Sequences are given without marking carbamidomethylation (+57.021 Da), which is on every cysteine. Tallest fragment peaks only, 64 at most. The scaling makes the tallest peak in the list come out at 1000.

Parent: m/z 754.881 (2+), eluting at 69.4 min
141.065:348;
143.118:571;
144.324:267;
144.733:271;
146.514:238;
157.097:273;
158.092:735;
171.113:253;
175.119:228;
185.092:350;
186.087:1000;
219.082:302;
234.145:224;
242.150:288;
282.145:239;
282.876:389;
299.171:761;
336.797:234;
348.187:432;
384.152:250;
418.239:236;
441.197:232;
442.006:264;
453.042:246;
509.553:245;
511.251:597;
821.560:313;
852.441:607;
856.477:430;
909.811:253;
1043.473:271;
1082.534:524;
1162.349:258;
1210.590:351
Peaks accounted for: 234.145 -> y2 +SK, 348.187 -> y3 +N, 511.251 -> y4 +Y, 852.441 -> y7 +VEL, 1082.534 -> y9 +TE, 1210.590 -> y10 +Q, 186.087 -> b2 +NA, 299.171 -> b3 +I, 282.145 -> b3-NH3, 158.092 -> a2, 242.150 -> internal IQ
Proposed peptides:
* NAIQTEVELYNSK: very strong, 99%
Modifications: none | Elemental formula: C65H105N17O24 | Calculated mass: 1507.7518 Da | Intensity explained: 46% | Bonds covered: 7 of 12 | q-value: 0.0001 | Protein: Envoplakin a (evpla, A0A671YGU6) | Position in protein: 960-972 | Species: Sparus aurata | Order not fixed by the main ion series: N1-A2, T5-E6, V7-L9, S12-K13

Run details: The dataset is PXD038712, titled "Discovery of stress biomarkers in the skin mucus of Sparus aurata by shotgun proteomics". The material is from Sparus aurata. Conditions of this sample: material: skin mucus; treatment: hypoxia. Proteins were digested with trypsin. Spectra from Q Exactive.